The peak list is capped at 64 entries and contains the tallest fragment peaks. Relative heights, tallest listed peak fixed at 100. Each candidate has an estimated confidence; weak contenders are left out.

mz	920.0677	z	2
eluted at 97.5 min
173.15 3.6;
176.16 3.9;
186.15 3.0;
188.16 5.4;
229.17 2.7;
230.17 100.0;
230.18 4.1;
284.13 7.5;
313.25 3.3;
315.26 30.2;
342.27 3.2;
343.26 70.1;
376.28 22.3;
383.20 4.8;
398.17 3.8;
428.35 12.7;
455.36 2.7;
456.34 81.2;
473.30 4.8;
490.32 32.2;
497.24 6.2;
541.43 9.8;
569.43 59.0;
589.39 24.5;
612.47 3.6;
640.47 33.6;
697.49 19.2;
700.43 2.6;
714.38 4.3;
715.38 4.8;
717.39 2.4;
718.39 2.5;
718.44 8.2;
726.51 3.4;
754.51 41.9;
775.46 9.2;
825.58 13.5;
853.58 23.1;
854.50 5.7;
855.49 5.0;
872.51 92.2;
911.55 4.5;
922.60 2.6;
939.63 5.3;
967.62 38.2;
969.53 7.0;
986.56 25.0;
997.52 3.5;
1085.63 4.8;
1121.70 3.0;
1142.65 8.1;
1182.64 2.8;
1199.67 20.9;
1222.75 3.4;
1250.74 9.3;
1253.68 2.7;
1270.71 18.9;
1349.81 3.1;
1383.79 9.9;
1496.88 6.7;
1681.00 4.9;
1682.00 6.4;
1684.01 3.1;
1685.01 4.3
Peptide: [+229.1629]-LLLAGGVNPGEVNK[+229.1629]
Assignment confidence: almost certain
Elemental formula: C77[13C]8H145N19[15N]2O23; Bond coverage: 13 of 13; Protein: NMT1/THI5 like domain protein (Dhaf_2659, B8FW73); Residues: 161-174; Species: Desulfitobacterium hafniense; Precursor neutral mass: 1838.121 Da
Fragment ions:
- 376.28: y1
- 490.32: y2
- 589.39: y3
- 718.44: y4
- 775.46: y5
- 872.51: y6
- 986.56: y7
- 1085.63: y8
- 1142.65: y9
- 1199.67: y10
- 1270.71: y11
- 1383.79: y12
- 1496.88: y13
- 343.26: b1
- 456.34: b2
- 569.43: b3
- 640.47: b4
- 697.49: b5
- 754.51: b6
- 853.58: b7
- 967.62: b8
- 1121.70: b10
- 1250.74: b11
- 1349.81: b12
- 473.30: y2-NH3
- 700.43: y4-H2O
- 854.50: y6-H2O
- 855.49: y6-NH3
- 969.53: y7-NH3
- 1182.64: y10-NH3
- 1253.68: y11-NH3
- 315.26: a1
- 428.35: a2
- 541.43: a3
- 612.47: a4
- 726.51: a6
- 825.58: a7
- 939.63: a8
- 1222.75: a11
- 911.55: prec-NH3(2+)
- 284.13: internal-PGE
- 383.20: internal-PGEV
- 398.17: internal-NPGE
- 497.24: internal-PGEVN
- 230.17: cleaved tag

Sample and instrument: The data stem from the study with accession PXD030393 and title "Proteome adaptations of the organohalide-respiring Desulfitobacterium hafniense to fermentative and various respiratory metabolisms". Taxonomy: Desulfitobacterium hafniense DCB-2. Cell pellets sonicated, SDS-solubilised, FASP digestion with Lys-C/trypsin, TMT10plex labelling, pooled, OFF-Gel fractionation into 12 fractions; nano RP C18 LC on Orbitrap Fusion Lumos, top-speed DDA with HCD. The peptides result from digestion with trypsin. Tandem mass spectra were obtained on Orbitrap Fusion Lumos by means of HCD fragmentation.